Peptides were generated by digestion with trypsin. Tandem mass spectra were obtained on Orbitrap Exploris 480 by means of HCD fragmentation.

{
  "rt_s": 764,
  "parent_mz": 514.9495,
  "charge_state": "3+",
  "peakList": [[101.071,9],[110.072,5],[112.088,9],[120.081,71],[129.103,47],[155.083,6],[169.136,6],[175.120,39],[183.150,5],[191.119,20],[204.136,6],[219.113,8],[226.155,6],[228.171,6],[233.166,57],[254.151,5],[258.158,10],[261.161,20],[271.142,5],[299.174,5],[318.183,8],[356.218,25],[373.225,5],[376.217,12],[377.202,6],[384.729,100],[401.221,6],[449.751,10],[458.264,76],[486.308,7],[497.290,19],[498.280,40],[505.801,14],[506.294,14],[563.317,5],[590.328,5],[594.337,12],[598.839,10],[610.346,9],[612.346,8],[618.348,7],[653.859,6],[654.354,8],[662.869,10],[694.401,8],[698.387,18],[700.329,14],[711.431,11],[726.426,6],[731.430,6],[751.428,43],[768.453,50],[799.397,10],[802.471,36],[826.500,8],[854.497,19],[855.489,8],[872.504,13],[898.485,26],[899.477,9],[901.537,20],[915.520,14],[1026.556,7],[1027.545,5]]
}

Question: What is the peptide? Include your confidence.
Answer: FAQAVKVVADHTEK
Probability correct: 0.99
Alternatives: none close

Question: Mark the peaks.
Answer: y3 (377.202), y6 (700.329), y7 (799.397), y9 (1026.556), y10(2+) (563.317), y11(2+) (598.839), y12(2+) (662.869), y13(2+) (698.387), b2 (219.113), y1-H2O (129.103), y11-NH3(2+) (590.328), y12-H2O(2+) (653.859), y12-NH3(2+) (654.354), b7-H2O (726.426), b10-H2O(2+) (506.294), a2 (191.119), internal AQA (271.142), internal QAV (299.174), immonium Q (101.071), immonium H (110.072), immonium F (120.081)
Another precursor seems to contribute: IFGPVPSRR, 2+, precursor 514.81. Ions: y1 (175.120), b2 (261.161), b3 (318.183), y6 (711.431), y7 (768.453), b8 (854.497), y8 (915.520)